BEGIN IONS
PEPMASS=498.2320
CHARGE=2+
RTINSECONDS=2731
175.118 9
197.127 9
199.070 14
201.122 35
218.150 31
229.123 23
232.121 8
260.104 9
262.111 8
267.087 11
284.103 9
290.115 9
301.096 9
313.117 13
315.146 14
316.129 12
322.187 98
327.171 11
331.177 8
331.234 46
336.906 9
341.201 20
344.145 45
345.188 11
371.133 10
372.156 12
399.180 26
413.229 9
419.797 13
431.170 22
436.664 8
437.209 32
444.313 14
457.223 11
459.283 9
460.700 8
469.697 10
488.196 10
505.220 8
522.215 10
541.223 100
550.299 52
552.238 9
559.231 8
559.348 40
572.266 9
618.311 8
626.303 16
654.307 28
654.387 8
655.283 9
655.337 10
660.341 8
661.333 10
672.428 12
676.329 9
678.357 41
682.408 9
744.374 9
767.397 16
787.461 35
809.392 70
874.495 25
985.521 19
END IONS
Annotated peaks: 322.187 y2; 809.392 y6; 550.299 y4; 678.357 y5; 437.209 y3; 661.333 y5-NH3; 175.118 y1; 290.115 a3; 660.341 y5-H2O
Leading candidate: GEMQLDFR (99%)
Modifications: none; Monoisotopic mass: 994.4542 Da; Precursor error: -4.8 ppm; Matched intensity: 26%; Bonds covered: 6 of 7; Source protein: dolichyl-diphosphooligosaccharide--protein glycotransferase (Stt3b, A0ABK0L9F4); Position in protein: 724-731; Peptide ends: one end was not made by the enzyme

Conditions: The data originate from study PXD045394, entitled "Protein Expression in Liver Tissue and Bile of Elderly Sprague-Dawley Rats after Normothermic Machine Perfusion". Sample origin: Rattus norvegicus. The study asks how donor age affects liver graft quality during normothermic ex vivo machine perfusion. Livers from 3- and 12-month-old rats were either perfused for 6 hours at 37 °C or kept in static cold storage as reference (6 per group). Liver tissue and bile after perfusion were analysed by label-free proteomics. Conditions of this sample: strain: Sprague-Dawley; material: liver tissue. Enzyme: trypsin. What were the spectra measured on? impact II.